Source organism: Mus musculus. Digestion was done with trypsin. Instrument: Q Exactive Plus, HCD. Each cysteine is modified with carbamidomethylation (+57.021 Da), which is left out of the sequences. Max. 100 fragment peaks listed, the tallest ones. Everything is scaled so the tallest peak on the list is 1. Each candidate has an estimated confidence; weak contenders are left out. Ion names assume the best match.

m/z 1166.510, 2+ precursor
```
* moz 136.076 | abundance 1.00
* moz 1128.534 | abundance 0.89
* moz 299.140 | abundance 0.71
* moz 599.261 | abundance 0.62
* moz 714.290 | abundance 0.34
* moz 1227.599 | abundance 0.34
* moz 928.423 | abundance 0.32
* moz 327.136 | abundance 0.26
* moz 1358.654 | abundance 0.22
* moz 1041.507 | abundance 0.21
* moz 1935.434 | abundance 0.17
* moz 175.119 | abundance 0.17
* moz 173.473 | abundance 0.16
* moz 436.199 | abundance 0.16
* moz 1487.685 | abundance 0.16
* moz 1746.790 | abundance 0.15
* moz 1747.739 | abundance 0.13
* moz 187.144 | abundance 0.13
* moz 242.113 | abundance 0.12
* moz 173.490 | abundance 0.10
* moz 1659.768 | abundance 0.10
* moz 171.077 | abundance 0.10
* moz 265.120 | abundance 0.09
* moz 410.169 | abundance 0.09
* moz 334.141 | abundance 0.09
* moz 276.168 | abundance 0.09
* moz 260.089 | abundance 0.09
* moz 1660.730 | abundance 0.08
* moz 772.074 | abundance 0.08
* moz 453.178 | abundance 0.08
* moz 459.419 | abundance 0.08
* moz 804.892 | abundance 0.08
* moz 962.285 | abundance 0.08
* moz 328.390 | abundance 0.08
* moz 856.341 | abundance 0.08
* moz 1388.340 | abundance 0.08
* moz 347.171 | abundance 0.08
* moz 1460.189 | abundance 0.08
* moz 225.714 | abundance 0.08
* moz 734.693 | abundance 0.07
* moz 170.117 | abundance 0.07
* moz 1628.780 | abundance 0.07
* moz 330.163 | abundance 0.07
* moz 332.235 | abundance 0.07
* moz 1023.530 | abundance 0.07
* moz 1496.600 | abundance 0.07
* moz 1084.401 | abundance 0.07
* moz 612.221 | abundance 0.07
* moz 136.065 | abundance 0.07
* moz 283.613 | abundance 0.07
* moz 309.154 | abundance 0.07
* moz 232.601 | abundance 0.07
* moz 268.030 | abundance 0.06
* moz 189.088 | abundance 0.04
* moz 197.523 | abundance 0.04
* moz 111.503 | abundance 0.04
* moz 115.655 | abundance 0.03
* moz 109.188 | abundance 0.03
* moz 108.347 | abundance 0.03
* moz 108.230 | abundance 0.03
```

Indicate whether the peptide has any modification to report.
Yes, this peptide has hydroxyisobutyrylation on K14.

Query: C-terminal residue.
It is arginine (R).

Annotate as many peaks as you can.
175.119: y(1) +R, 276.168: y(2) +T, 436.199: y(3) +C, 599.261: y(4) +Y, 714.290: y(5) +D, 928.423: y(6) +K(hib), 1041.507: y(7) +L, 1128.534: y(8) +S, 1227.599: y(9) +V, 1358.654: y(10) +M, 1487.685: y(11) +E, 1659.768: y(13) +GD, 1746.790: y(14) +S, 327.136: b(2) +YY, 410.169: b(3)-H2O, 299.140: a(2), 171.077: int. TS-H2O, 189.088: int. TS, 260.089: int. SGD, 265.120: int. YT, 136.076: Imm-Y

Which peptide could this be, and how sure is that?
YYTSASGDEMVSLK(hib)DYCTR (90%)

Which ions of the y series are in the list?
y1, y2, y3, y4, y5, y6, y7, y8, y9, y10, y11, y13 and y14.

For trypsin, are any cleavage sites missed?
No site was missed.

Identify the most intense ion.
The ion Imm-Y accounts for m/z 136.076: the immonium ion of tyrosine.